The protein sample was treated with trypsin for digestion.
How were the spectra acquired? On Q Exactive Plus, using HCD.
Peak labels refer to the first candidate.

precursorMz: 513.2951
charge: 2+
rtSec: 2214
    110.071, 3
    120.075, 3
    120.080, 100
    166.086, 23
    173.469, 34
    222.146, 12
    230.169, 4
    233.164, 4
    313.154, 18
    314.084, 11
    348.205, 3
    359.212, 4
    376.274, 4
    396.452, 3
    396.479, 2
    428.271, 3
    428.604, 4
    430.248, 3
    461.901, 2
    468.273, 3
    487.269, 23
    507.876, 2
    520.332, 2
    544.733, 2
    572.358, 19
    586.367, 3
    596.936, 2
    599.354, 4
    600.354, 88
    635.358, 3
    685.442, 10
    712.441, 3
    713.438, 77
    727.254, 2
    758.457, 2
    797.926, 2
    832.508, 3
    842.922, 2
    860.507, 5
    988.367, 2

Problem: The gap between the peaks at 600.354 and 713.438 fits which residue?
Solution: The residue matching the gap of 113.084 is leucine or isoleucine (L/I), residue mass 113.084.

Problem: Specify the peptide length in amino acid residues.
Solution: Residues: 7.

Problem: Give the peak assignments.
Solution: 120.080: immonium F, 166.086: y1, 230.169: intact tag, 313.154: y2, 359.212: b1, 430.248: b2, 487.269: b3, 572.358: a4, 600.354: b4, 685.442: a5, 713.438: b5, 832.508: a6, 860.507: b6

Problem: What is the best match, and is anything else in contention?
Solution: (tmt)-EAGLLFF, very high

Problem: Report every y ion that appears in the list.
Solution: y1 and y2.

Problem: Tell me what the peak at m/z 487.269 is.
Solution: Peak m/z 487.269 -> b3: the first 3 residues (EAG), charge 1+.